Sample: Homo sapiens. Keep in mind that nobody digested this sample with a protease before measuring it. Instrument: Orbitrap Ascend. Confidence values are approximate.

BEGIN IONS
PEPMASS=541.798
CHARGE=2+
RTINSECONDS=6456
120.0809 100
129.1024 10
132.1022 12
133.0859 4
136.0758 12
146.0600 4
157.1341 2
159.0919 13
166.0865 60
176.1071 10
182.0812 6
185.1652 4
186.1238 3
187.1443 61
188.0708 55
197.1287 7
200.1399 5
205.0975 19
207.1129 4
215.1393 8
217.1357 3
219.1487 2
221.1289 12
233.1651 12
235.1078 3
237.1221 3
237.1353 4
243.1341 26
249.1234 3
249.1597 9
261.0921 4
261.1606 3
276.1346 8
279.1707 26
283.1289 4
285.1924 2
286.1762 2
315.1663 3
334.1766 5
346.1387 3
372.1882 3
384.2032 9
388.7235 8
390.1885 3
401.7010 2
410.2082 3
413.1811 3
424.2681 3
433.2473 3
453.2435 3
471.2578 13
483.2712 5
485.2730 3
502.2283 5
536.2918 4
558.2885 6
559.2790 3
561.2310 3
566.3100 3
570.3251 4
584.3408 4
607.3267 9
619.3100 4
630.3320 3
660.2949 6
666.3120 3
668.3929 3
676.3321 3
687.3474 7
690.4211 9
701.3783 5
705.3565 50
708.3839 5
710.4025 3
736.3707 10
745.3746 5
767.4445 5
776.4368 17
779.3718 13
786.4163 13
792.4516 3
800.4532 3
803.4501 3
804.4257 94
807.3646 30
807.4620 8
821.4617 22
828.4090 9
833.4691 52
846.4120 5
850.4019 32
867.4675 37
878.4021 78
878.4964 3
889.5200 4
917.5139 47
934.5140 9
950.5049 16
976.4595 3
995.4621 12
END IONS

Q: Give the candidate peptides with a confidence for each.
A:
1) GKADVSFVLF: almost certain

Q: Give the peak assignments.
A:
- 166.0865: y1
- 279.1707: y2
- 186.1238: b2
- 372.1882: b4
- 471.2578: b5
- 558.2885: b6
- 705.3565: b7
- 804.4257: b8
- 917.5139: b9
- 261.1606: y2-H2O
- 453.2435: b5-H2O
- 687.3474: b7-H2O
- 786.4163: b8-H2O
- 889.5200: a9
- 315.1663: int(KAD)
- 334.1766: int(VSF)
- 433.2473: int(VSFV)
- 120.0809: immonium F

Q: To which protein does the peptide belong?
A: UMP-CMP kinase (CMPK1, P30085), residues 110 to 119.

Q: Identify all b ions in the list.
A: b2, b4, b5, b6, b7, b8 and b9.